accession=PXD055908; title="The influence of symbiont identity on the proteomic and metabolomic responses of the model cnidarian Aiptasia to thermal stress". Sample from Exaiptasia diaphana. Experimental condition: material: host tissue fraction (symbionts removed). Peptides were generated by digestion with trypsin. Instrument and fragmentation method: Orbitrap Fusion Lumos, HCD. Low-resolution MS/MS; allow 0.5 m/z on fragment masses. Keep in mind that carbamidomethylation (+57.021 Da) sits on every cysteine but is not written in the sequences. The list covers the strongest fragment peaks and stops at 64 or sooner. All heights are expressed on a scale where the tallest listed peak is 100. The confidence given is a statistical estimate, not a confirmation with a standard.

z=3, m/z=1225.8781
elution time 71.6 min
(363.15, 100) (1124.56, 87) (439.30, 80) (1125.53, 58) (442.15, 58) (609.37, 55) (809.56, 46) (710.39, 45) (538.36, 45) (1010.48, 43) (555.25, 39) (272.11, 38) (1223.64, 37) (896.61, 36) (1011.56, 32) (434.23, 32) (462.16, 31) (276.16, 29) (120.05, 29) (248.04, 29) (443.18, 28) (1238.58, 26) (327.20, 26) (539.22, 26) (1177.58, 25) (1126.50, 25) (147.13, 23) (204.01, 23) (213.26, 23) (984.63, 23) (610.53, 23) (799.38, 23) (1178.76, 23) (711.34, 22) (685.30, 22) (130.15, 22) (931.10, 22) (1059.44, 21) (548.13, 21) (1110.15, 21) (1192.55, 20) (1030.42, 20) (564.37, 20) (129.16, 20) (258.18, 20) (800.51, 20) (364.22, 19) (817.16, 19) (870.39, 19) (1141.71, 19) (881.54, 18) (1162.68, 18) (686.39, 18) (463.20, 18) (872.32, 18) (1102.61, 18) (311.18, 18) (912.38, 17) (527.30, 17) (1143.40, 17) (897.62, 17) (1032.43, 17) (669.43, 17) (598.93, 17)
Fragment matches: 147.13 -> y(1), 276.16 -> y(2), 439.30 -> y(3), 538.36 -> y(4), 609.37 -> y(5), 710.39 -> y(6), 809.56 -> y(7), 896.61 -> y(8), 1010.48 -> y(9), 1124.56 -> y(10), 1223.64 -> y(11), 248.04 -> b(2), 363.15 -> b(3), 462.16 -> b(4), 1238.58 -> b(11), 129.16 -> y(1)-H2O, 130.15 -> y(1)-NH3, 258.18 -> y(2)-H2O, 434.23 -> a(4), 120.05 -> F immonium, 364.22 -> b(3) 13C, 610.53 -> y(5) 13C, 711.34 -> y(6) 13C, 897.62 -> y(8) 13C, 1011.56 -> y(9) 13C, 1125.53 -> y(10) 13C
Best hit: SCDVFFCAGGHGPMFDLPDNDLVNNSVTAVYEK (0.90)
Monoisotopic mass: 3674.6116 Da
Precursor error: +0.2 ppm
Intensity explained: 54%
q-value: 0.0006
Source protein: DJ-1/PfpI domain-containing protein (A0A913XRD9)
Protein positions: 95-127
Taxon: Exaiptasia diaphana
Order not fixed by the main ion series: S1-C2, F5-H11, G12-L22